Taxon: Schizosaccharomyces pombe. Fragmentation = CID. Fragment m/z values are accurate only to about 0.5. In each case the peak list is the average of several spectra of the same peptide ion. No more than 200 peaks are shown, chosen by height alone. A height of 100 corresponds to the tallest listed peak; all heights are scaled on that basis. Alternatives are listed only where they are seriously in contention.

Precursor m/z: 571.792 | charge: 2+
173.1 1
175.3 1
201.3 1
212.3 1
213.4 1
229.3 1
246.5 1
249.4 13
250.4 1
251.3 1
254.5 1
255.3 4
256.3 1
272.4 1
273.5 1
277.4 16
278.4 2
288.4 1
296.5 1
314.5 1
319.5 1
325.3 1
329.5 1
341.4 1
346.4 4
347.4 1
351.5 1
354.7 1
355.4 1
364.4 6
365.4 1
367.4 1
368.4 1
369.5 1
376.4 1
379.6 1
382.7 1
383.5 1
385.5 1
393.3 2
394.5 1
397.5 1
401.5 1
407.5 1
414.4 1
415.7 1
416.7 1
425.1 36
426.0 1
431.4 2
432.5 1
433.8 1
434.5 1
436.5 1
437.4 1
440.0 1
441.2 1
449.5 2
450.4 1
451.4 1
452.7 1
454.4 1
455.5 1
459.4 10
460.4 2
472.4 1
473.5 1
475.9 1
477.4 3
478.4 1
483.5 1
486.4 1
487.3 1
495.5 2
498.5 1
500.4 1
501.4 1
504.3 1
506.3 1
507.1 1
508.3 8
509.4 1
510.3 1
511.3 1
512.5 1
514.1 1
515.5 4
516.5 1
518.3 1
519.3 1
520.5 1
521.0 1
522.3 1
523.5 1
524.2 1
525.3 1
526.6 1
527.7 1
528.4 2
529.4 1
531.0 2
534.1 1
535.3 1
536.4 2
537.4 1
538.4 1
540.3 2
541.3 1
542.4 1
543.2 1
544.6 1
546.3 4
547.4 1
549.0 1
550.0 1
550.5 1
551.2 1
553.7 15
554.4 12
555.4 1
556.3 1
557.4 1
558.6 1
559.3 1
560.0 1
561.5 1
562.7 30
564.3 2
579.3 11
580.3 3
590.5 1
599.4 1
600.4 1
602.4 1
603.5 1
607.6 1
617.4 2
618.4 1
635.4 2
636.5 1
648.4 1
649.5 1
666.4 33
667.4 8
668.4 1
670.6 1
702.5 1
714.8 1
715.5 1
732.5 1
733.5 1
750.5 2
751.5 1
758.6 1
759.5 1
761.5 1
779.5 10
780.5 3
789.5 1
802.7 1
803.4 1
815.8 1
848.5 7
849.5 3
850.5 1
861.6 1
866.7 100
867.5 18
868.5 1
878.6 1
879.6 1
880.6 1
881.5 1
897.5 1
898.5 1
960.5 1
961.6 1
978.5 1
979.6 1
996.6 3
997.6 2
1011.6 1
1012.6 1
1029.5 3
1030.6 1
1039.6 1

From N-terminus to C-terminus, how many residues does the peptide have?
10 residues in total.

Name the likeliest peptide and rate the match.
1) IYSLSADM(+15.99)VK [99%]

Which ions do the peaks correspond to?
249.4 (a2), 277.4 (b2), 346.4 (b3-H2O), 364.4 (b3), 365.4 (b3 M+1), 393.3 (y3), 425.1 (y8-H2O(2+)), 459.4 (b4-H2O), 460.4 (b4-H2O M+1), 477.4 (b4), 478.4 (b4 M+1), 508.3 (y4), 509.4 (y4 M+1), 515.5 (y9(2+)), 546.3 (b5-H2O), 547.4 (b5-H2O M+1), 562.7 (p-H2O(2+)), 564.3 (b5), 579.3 (y5), 580.3 (y5 M+1), 635.4 (b6), 636.5 (b6 M+1), 666.4 (y6), 667.4 (y6 M+1), 779.5 (y7), 780.5 (y7 M+1), 848.5 (y8-H2O), 866.7 (y8), 996.6 (b9), 997.6 (b9 M+1), 1029.5 (y9), 1030.6 (y9 M+1)

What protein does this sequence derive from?
Chromodomain helicase hrp1 (hrp1, Q9US25), residues 1047 to 1056.

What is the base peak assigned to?
The ion y8 gives the peak at m/z 866.7; it corresponds to the last 8 residues (SLSADMVK), charge 1+.